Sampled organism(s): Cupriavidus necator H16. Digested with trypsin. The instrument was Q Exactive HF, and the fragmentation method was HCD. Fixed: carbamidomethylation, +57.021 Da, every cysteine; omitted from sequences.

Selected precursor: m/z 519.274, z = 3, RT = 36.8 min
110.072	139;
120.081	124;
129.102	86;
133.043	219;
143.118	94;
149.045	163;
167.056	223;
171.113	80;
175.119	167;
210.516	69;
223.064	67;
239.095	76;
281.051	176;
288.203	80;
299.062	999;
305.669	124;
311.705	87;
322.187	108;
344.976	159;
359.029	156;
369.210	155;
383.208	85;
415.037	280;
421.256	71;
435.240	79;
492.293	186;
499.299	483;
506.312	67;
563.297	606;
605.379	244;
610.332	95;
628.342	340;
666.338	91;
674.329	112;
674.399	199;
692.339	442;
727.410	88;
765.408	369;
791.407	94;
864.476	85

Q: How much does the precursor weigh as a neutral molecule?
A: That works out to 1554.800 Da: (m/z − 1.00728) × 3.

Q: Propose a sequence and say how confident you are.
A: VALHALCVEGAM[+15.9949]LR
Posterior probability: 99%

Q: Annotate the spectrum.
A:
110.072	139 immonium H;
120.081	124 none;
129.102	86 none;
133.043	219 immonium C(cam);
143.118	94 a2+;
149.045	163 none;
167.056	223 none;
171.113	80 b2+;
175.119	167 y1+;
210.516	69 none;
223.064	67 none;
239.095	76 none;
281.051	176 none;
288.203	80 y2+;
299.062	999 none;
305.669	124 none;
311.705	87 none;
322.187	108 int. ALH;
344.976	159 none;
359.029	156 none;
369.210	155 none;
383.208	85 b7++;
415.037	280 none;
421.256	71 b4+;
435.240	79 y3+;
492.293	186 b5+;
499.299	483 y5-CH4SO+;
506.312	67 none;
563.297	606 y5+;
605.379	244 b6+;
610.332	95 none;
628.342	340 y6-CH4SO+;
666.338	91 none;
674.329	112 y6-H2O+;
674.399	199 none;
692.339	442 y6+;
727.410	88 y7-CH4SO+;
765.408	369 b7+;
791.407	94 y7+;
864.476	85 b8+

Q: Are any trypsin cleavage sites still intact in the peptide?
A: The peptide contains none.